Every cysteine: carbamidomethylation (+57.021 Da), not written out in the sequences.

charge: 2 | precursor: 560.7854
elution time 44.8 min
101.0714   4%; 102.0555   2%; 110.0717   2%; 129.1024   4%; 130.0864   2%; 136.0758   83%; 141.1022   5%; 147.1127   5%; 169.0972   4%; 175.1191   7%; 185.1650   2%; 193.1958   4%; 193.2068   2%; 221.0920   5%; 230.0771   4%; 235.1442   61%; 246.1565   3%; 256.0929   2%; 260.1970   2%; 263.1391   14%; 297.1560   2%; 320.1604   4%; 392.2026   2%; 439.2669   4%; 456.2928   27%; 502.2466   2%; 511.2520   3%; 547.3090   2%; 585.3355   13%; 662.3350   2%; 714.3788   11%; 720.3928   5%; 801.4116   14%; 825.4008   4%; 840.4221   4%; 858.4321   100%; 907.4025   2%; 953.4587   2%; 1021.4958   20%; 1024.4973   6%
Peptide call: VYGSEEPLAR
Estimated probability: 0.99
Other contenders: -
Molecular formula: C49H77N13O17; Precursor error: +0.2 ppm; Share of listed intensity explained: 85%; Backbone bonds with an ion: 8 of 9; Observed mass: 1119.556 Da; Residues whose order the peaks leave open: P7-L8
Ion assignments:
y1: 175.1191
y2: 246.1565
y4: 456.2928
y5: 585.3355
y6: 714.3788
y7: 801.4116
y8: 858.4321
y9: 1021.4958
y9 2+: 511.2520
b2: 263.1391
b3: 320.1604
y4-NH3: 439.2669
y7-H2O 2+: 392.2026
y8-H2O: 840.4221
y9-H2O 2+: 502.2466
a2: 235.1442
internal-YG: 221.0920
Imm-E: 102.0555
Imm-Y: 136.0758

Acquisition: The sample was taken from Homo sapiens. Experimental condition: material: saliva; clinical group: healthy; fraction: 5. Tandem mass spectra were obtained by HCD.